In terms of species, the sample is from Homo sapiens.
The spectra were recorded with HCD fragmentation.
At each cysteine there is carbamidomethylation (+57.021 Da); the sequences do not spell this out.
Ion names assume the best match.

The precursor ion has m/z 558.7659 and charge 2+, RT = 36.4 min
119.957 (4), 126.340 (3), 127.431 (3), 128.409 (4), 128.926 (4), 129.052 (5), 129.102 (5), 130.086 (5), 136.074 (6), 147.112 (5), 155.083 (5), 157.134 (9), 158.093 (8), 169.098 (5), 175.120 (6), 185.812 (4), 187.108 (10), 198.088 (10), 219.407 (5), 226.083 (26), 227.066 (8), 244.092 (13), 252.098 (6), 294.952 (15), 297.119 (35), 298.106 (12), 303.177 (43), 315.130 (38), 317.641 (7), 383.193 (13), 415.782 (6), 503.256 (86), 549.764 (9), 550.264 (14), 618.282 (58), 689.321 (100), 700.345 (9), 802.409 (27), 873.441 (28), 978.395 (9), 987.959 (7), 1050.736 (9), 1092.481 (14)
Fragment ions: {"175.120": "y1", "303.177": "y2", "503.256": "y4", "618.282": "y5", "689.321": "y6", "802.409": "y7", "873.441": "y8", "244.092": "b2", "315.130": "b3", "158.093": "y1-NH3", "226.083": "b2-H2O", "227.066": "b2-NH3", "297.119": "b3-H2O", "298.106": "b3-NH3", "549.764": "precursor-H2O++"}
First choice: Q(deam)NAIADAEQR, 60%; alternatively QN(deam)AIADAEQR, 40%
Species: Homo sapiens
Observed mass: 1115.517 Da